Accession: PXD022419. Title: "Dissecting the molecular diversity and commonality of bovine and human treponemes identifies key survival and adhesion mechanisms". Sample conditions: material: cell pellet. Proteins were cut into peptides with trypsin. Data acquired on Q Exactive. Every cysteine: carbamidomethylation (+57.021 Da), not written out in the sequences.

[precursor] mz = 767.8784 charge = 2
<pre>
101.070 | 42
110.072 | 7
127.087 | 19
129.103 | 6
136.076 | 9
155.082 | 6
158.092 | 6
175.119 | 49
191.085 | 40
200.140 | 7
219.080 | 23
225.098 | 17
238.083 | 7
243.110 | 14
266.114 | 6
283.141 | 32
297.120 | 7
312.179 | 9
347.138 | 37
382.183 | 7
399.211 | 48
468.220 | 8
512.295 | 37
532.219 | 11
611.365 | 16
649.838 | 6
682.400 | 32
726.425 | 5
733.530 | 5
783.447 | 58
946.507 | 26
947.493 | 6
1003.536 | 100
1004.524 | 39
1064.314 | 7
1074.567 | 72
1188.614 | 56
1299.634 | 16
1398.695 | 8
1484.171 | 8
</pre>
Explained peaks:
ion	m/z
Imm-Q	101.070
Imm-H	110.072
Imm-Y	136.076
b2-64	155.082
y1-17	158.092
y1	175.119
a2	191.085
b2	219.080
int(SH)	225.098
int(QN)	243.110
b3-64	283.141
y2	312.179
b3	347.138
y3-17	382.183
y3	399.211
b5-64	468.220
y4	512.295
b5	532.219
y5	611.365
y12-18(2+)	649.838
y6	682.400
y7	783.447
y8	946.507
y9	1003.536
y10	1074.567
y11	1188.614
y12-17	1299.634
Potential peptides:
1) M[Oxidation]AQNAGYTAVISHR | 0.99
Calculated monoisotopic mass: 1533.7358 Da
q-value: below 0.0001
Precursor neutral mass: 1533.742 Da
Residues whose order the peaks leave open: M1-A2